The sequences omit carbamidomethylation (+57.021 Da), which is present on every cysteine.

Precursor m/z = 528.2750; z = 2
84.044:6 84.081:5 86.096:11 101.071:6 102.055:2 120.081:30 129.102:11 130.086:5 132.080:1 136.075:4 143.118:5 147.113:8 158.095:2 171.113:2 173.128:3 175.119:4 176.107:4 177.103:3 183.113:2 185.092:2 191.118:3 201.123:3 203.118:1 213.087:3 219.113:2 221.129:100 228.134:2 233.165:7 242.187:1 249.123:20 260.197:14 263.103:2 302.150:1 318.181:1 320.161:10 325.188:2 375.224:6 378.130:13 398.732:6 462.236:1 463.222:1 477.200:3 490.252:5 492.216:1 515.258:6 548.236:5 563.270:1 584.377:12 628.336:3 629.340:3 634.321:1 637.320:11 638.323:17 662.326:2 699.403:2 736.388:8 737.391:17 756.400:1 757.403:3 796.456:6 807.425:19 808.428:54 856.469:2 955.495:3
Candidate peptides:
1) TFAVFDDLK | 99%
PTMs: none
Formula: C50H74N10O15
Theoretical neutral mass: 1054.5335 Da
Share of listed intensity explained: 59%
Cleavages seen: 7 of 8
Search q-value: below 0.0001
From protein: Zinc protease PQQL-like (KIW84_070554, A0A9D4VG01)
Location: 469-477
Observed mass: 1054.535 Da
Order not fixed by the main ion series: T1-F2
Peak labels:
| m/z | ion |
|---|---|
| 147.113 | y1 |
| 260.197 | y2 |
| 375.224 | y3 |
| 490.252 | y4 |
| 637.320 | y5 |
| 736.388 | y6 |
| 807.425 | y7 |
| 249.123 | b2 |
| 320.161 | b3 |
| 129.102 | y1-H2O |
| 130.086 | y1-NH3 |
| 242.187 | y2-H2O |
| 302.150 | b3-H2O |
| 221.129 | a2 |
| 143.118 | internal-AV-CO |
| 171.113 | internal-AV |
| 191.118 | internal-FA-CO |
| 219.113 | internal-FA |
| 263.103 | internal-FD |
| 318.181 | internal-FAV |
| 378.130 | internal-FDD |
| 477.200 | internal-VFDD |
| 84.081 | immonium K-NH3 |
| 86.096 | immonium L/I |
| 120.081 | immonium F |

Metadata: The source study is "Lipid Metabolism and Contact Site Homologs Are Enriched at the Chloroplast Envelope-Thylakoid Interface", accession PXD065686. In terms of species, the sample is from Lathyrus oleraceus. Sample details: material: chloroplast membrane fraction; extract: sucrose gradient membrane fraction, in-gel tryptic digest. Proteins were cut into peptides with trypsin. The instrument was Orbitrap Eclipse.